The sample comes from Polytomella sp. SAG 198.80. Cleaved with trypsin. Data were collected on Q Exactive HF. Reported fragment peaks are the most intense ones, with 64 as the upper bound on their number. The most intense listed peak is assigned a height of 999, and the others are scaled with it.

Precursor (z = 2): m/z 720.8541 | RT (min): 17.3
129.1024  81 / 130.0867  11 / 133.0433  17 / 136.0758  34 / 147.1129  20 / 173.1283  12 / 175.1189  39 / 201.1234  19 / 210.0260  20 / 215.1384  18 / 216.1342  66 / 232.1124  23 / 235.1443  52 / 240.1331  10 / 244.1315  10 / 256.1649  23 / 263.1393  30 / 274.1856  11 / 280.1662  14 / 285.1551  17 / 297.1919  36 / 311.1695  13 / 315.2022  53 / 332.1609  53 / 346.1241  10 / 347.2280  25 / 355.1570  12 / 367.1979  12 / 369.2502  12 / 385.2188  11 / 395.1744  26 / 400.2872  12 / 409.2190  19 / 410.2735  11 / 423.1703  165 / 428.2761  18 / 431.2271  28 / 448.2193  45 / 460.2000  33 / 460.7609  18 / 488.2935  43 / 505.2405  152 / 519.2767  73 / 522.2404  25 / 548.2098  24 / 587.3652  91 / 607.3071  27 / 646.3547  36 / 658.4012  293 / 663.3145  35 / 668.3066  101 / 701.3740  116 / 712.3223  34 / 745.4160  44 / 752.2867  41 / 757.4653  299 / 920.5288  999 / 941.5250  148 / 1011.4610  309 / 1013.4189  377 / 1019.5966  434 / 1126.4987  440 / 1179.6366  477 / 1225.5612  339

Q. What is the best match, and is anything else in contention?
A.
#1 SKVLSEEYGWDK (0.99)

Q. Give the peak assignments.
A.
y1	147.1129
y3	448.2193
y4	505.2405
y5	668.3066
y8	1013.4189
y9	1126.4987
b2	216.1342
b3	315.2022
y1-H2O	129.1024
y1-NH3	130.0867
y2-H2O	244.1315
b3-H2O	297.1919
b4-H2O	410.2735
internal SEE	346.1241
Imm-Y	136.0758

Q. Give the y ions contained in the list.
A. y1, y3, y4, y5, y8 and y9.

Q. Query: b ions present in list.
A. b2 and b3.